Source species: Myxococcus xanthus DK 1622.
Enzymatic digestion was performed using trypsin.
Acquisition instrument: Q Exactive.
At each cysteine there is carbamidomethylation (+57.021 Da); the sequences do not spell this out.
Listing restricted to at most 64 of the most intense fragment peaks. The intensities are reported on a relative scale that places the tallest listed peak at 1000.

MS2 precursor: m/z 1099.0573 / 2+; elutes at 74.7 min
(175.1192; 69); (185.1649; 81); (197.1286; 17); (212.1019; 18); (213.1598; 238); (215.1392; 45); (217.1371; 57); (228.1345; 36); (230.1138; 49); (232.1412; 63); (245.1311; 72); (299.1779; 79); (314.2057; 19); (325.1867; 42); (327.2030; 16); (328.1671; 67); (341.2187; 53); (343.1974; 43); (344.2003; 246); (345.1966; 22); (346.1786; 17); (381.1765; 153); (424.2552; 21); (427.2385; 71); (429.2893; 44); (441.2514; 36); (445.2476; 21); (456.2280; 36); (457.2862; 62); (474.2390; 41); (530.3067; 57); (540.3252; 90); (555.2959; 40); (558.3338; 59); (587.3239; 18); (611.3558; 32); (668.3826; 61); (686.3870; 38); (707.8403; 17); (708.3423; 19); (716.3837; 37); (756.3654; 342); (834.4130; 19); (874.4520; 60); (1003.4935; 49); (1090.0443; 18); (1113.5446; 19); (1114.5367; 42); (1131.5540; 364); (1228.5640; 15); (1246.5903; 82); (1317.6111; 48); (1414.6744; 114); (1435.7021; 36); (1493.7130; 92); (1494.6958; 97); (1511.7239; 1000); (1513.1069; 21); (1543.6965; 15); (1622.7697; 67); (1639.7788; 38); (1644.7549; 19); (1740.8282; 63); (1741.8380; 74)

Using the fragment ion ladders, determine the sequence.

Precursor at m/z 1099.0573 and 2+, hence neutral mass 2196.100 Da.

The y-ion series, read from the C-terminus, with a start of 19.018 (water plus a proton):
y1 175.1192: +156.1014 = R
y2 232.1412: +57.0220 = G
y 530.3067: +298.1655 = unidentified residues
y 716.3837: +186.0770 = W
y 874.4520: +158.0683 = a gap that may be A + S, or G + T (this step gives no order)
y 1003.4935: +129.0415 = E
y 1131.5540: +128.0605 = Q
y 1246.5903: +115.0363 = a gap consistent with D
y 1317.6111: +71.0208 = A
y 1414.6744: +97.0633 = P
y 1511.7239: +97.0495 = P
y 1639.7788: +128.0549 = Q
y 1740.8282: +101.0494 = T
End of the y ladder to MH+: 456.28 = unidentified residues

b series, N-terminal end first, starting from the mass of a proton (1.007):
b2 213.1598: +212.1525 = a gap that may be L/I + V (this step gives no order)
b3 344.2003: +131.0405 = M
b4 457.2862: +113.0859 = L/I
b5 558.3338: +101.0476 = T
b6 686.3870: +128.0532 = Q

That gives <212.1525>MLTQPPA<115.0363>QE<158.0683>W<298.1655>GR; these steps do not settle the rest. Read L as L or I.

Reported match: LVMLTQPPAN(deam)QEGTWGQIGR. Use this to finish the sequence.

LV weighs 212.152, for the gap of 212.1525.
N(deam) weighs 115.027, for the gap of 115.0363.
GT weighs 158.069, for the gap of 158.0683.
GQI weighs 298.164, for the gap of 298.1655.
The peptide's calculated mass is 2196.100 Da.

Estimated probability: 0.99
Labelled peaks:
175.1192,y1
185.1649,a2
197.1286,int. LT-H2O
212.1019,int. TQ-H2O
213.1598,b2
215.1392,int. LT
217.1371,int. ML-CO
230.1138,int. TQ
232.1412,y2
245.1311,int. ML
325.1867,int. LTQ-H2O
328.1671,int. MLT-H2O
343.1974,int. LTQ
344.2003,b3
346.1786,int. MLT
381.1765,int. PPAN(deam)
429.2893,a4
445.2476,int. VMLT
457.2862,b4
474.2390,int. MLTQ
530.3067,y5
540.3252,b5-H2O
558.3338,b5
668.3826,b6-H2O
686.3870,b6
707.8403,y13²⁺
708.3423,y13²⁺ isotope
716.3837,y6
756.3654,y14²⁺
874.4520,y8
1003.4935,y9
1090.0443,precursor-H2O²⁺
1113.5446,y10-H2O
1114.5367,y10-NH3
1131.5540,y10
1228.5640,y11-H2O
1246.5903,y11
1317.6111,y12
1414.6744,y13
1493.7130,y14-H2O
1494.6958,y14-NH3
1511.7239,y14
1622.7697,y15-NH3
1639.7788,y15
1740.8282,y16
1741.8380,y16 isotope